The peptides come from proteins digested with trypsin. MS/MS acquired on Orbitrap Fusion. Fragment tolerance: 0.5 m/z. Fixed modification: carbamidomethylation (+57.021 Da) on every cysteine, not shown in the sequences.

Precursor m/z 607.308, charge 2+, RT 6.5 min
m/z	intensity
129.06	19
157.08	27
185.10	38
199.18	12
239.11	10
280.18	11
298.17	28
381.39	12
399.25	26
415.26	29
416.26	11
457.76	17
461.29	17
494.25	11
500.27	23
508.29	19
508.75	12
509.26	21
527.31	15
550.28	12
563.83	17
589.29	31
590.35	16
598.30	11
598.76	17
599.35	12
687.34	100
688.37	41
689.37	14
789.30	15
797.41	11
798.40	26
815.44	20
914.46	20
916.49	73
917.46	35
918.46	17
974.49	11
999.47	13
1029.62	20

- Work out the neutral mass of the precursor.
  1212.601 Da = 2 × (m/z − 1.00728).

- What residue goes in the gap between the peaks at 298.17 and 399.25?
  The gap comes to 101.08. The residue that fits is threonine (T), residue mass 101.05.

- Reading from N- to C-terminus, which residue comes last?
  Lysine, symbol K.

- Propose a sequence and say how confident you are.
  SPITQPEENAK
Est. probability: 99%

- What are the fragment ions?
  461.29 = y4 | 590.35 = y5 | 687.34 = y6 | 815.44 = y7 | 916.49 = y8 | 1029.62 = y9 | 563.83 = y10++ | 185.10 = b2 | 298.17 = b3 | 399.25 = b4 | 527.31 = b5 | 129.06 = y1-H2O | 797.41 = y7-H2O | 798.40 = y7-NH3 | 280.18 = b3-H2O | 381.39 = b4-H2O | 509.26 = b5-H2O | 157.08 = a2 | 598.30 = precursor-H2O++ | 688.37 = y6 M+1 | 917.46 = y8 M+1

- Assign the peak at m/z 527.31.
  Assignment for m/z 527.31: b5, i.e. the first 5 residues (SPITQ), charge 1+.

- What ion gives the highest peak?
  That peak, m/z 687.34, is y6: the last 6 residues (PEENAK), charge 1+.

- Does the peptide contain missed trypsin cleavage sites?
  Missed cleavages: none.